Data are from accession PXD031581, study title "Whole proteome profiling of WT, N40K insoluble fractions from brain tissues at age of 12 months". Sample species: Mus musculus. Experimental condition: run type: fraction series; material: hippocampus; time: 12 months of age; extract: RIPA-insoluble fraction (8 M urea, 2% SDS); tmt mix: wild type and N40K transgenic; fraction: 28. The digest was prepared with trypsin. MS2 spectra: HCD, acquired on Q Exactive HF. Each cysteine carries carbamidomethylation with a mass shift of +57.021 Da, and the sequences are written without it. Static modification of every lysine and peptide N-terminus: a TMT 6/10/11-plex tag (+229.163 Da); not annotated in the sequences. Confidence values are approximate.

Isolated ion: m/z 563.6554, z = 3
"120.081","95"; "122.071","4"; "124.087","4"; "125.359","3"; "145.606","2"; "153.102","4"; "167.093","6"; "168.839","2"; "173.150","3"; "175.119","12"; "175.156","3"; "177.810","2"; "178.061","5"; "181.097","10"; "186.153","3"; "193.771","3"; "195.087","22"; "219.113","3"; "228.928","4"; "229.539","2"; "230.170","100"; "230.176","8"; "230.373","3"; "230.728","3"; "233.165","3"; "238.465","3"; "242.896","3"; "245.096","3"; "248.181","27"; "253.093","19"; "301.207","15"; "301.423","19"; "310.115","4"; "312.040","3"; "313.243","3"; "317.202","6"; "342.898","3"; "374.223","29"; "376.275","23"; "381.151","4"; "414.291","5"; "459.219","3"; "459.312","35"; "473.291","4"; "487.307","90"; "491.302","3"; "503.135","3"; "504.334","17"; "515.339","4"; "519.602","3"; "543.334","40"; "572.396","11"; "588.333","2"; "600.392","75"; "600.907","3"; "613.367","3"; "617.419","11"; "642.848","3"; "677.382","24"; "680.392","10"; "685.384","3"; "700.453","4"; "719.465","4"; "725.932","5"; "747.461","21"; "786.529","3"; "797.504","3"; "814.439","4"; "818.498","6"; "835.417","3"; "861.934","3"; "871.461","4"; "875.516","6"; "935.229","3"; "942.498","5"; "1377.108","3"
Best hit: SGIIFAGHDKW
Probability: 0.99
Mods: only the fixed ones | Mass error: -0.5 ppm | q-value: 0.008 | Protein: Limbic system-associated membrane protein (Lsamp, Q8BLK3) | Peptide ends: one end was not made by the enzyme | Order not shown by the fragments: D9-W11
Fragment assignments: 120.081 is imm. F, 167.093 is int. GH-CO, 195.087 is int. GH, 219.113 is int. FA, 230.170 is cleaved tag, 253.093 is int. HD, 310.115 is int. GHD, 317.202 is b(1), 374.223 is b(2), 381.151 is int. AGHD, 459.312 is a(3), 473.291 is int. DK, 487.307 is b(3), 572.396 is a(4), 600.392 is b(4), 677.382 is y(3), 719.465 is a(5), 747.461 is b(5), 814.439 is y(4), 818.498 is b(6), 871.461 is y(5), 875.516 is b(7), 942.498 is y(6)